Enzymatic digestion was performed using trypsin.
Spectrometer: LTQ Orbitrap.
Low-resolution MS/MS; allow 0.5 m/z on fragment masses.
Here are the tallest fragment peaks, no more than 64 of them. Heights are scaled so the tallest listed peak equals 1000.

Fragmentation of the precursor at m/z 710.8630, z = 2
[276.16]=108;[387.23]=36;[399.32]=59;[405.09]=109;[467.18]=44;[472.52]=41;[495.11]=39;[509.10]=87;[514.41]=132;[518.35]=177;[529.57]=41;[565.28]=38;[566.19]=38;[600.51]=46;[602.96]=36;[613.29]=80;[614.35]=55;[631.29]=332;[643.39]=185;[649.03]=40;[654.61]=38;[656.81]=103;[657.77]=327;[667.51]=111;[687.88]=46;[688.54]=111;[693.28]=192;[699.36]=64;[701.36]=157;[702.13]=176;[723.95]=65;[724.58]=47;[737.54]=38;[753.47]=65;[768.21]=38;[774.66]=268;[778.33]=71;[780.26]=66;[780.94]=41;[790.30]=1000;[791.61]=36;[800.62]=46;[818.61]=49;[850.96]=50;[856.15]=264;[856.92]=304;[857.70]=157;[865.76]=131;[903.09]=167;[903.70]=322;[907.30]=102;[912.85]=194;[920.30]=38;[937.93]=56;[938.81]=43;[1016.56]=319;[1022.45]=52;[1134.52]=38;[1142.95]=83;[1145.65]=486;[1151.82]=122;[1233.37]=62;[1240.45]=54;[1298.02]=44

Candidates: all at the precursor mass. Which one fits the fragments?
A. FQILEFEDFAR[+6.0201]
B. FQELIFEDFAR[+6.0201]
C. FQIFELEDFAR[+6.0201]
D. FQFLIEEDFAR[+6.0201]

Which one? B, FQELIFEDFAR[+6.0201]. How many b and y ions does each candidate match? 11 for A, 16 for B, 9 for C and 10 for D.

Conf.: secure
Interpreted peaks: 276.16 -> b2 | 387.23 -> b3-H2O | 399.32 -> y3 | 405.09 -> b3 | 509.10 -> y8++ | 514.41 -> y4 | 518.35 -> b4 | 613.29 -> b5-H2O | 631.29 -> b5 | 643.39 -> y5 | 702.13 -> parent-H2O++ | 778.33 -> b6 | 790.30 -> y6 | 903.70 -> y7 | 907.30 -> b7 | 1016.56 -> y8 | 1022.45 -> b8 | 1145.65 -> y9 | 1240.45 -> b10